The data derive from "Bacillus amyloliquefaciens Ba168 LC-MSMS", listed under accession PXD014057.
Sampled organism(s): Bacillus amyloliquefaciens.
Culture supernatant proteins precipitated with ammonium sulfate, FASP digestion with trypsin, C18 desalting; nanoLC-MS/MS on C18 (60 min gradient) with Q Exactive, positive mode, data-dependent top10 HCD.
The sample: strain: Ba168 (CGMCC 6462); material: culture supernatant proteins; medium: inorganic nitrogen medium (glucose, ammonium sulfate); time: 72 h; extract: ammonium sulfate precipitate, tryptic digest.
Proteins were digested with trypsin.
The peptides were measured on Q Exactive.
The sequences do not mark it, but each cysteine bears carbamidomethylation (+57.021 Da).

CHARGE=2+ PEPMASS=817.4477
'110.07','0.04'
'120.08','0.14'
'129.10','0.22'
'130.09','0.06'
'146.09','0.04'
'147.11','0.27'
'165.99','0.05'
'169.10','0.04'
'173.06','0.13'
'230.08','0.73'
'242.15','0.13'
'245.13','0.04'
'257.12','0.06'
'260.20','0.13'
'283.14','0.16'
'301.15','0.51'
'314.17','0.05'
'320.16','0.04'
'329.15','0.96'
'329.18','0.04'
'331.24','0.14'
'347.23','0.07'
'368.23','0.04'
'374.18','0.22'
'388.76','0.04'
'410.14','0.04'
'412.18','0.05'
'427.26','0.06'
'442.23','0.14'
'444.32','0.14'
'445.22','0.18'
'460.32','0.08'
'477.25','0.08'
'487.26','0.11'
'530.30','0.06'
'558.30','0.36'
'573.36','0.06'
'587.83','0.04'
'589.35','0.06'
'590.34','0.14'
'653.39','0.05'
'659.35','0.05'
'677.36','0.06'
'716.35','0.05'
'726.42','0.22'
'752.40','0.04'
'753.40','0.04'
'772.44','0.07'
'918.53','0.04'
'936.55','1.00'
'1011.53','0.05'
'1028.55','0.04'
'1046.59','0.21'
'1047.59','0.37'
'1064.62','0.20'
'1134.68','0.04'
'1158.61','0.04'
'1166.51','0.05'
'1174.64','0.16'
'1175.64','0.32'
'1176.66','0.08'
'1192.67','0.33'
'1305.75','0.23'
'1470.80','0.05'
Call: DGGVIQQPLHELSIK - 99%
Precursor error: -1.6 ppm; Backbone bonds with an ion: 12 of 14; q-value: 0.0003; Neutral mass: 1632.881 Da; Residues whose order the peaks leave open: D1-G2, P8-L9
Fragment annotation:
y(8) 936.55
b(4) 329.15
b(3) 230.08
a(4) 301.15
y(9)-NH3 1047.59
y(10) 1192.67
y(10)-NH3 1175.64
y(1) 147.11
y(11) 1305.75
y(6) 726.42
y(1)-H2O 129.10
y(9)-H2O 1046.59
y(9) 1064.62
y(10)-H2O 1174.64
b(5) 442.23
b(2) 173.06
internal-IQ 242.15
y(2) 260.20
internal-PLHE 477.25
y(4) 460.32
y(3) 347.23
internal-QQ 257.12
y(5) 589.35
y(1)-NH3 130.09
internal-PLHELS 677.36
y(11)++ 653.39
H immonium 110.07
y(10)-H2O++ 587.83
y(8)-H2O 918.53